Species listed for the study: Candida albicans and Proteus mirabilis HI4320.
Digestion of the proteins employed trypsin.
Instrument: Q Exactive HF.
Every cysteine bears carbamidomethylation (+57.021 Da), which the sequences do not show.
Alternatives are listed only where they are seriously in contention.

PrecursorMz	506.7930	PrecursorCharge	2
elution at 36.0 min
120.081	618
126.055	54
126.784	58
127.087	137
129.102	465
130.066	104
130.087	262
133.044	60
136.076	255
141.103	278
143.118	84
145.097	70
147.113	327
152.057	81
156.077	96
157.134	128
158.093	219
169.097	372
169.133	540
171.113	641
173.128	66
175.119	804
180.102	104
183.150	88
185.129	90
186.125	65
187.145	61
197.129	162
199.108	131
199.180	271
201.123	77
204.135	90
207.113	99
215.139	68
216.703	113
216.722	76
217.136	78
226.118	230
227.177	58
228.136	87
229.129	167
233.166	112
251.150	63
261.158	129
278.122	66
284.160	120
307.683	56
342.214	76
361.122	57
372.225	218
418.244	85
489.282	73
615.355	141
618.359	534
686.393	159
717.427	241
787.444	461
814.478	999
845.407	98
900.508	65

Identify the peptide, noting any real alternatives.
- TPPVSLATAR (99%)

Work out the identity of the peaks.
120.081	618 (?)
126.055	54 (?)
126.784	58 (?)
127.087	137 (?)
129.102	465 (?)
130.066	104 (?)
130.087	262 (?)
133.044	60 (?)
136.076	255 (?)
141.103	278 (?)
143.118	84 (?)
145.097	70 (?)
147.113	327 (?)
152.057	81 (?)
156.077	96 (?)
157.134	128 (?)
158.093	219 (y1-NH3)
169.097	372 (?)
169.133	540 (?)
171.113	641 (a2)
173.128	66 (?)
175.119	804 (y1)
180.102	104 (?)
183.150	88 (?)
185.129	90 (?)
186.125	65 (?)
187.145	61 (?)
197.129	162 (?)
199.108	131 (b2)
199.180	271 (?)
201.123	77 (?)
204.135	90 (?)
207.113	99 (?)
215.139	68 (?)
216.703	113 (?)
216.722	76 (?)
217.136	78 (?)
226.118	230 (?)
227.177	58 (?)
228.136	87 (?)
229.129	167 (y2-NH3)
233.166	112 (?)
251.150	63 (?)
261.158	129 (?)
278.122	66 (?)
284.160	120 (PVS internal)
307.683	56 (?)
342.214	76 (?)
361.122	57 (?)
372.225	218 (?)
418.244	85 (y4)
489.282	73 (?)
615.355	141 (?)
618.359	534 (y6)
686.393	159 (?)
717.427	241 (y7)
787.444	461 (?)
814.478	999 (y8)
845.407	98 (?)
900.508	65 (?)

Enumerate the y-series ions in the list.
y1, y4, y6, y7 and y8.

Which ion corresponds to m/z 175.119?
The peak at m/z 175.119 is the ion y1, which here means the last residue (R), charge 1+.

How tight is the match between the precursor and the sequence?
Calc. m/z 506.7929, error +0.2 ppm.

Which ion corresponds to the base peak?
m/z 814.478: y8, the last 8 residues (PVSLATAR), charge 1+.